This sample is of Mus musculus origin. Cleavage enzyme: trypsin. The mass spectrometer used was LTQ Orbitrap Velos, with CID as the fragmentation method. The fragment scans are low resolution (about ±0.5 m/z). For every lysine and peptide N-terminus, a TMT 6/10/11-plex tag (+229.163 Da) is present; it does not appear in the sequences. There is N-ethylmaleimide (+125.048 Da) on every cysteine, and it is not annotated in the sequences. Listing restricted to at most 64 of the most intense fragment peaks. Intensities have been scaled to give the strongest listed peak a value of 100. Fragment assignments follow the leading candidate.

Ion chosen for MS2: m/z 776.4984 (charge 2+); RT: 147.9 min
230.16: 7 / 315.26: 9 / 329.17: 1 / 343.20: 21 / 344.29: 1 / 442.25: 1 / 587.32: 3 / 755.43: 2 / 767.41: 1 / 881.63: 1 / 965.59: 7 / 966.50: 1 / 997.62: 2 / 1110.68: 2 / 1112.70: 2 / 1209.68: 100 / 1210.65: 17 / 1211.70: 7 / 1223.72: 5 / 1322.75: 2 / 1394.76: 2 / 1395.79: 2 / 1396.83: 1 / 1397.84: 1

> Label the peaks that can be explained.
y3 +PGR = 329.17; y4 +L = 442.25; y7 +SLI = 755.43; y9 +PL = 965.59; y11 +PF = 1209.68; b1 +I = 343.20; b3 +PF = 587.32; b7 = 997.62; b8 +I = 1110.68; b9 +L = 1223.72; a1 = 315.26; y9 M+1 = 966.50; y11 M+1 = 1210.65

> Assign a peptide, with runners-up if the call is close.
IPFPLSLILPGR, probability 99%

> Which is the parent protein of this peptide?
Metaxin (Mtx3, D3YTP3), residues 130 to 141.

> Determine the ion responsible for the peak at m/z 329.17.
The identity of the m/z 329.17 peak is y3: the last 3 residues (PGR), charge 1+.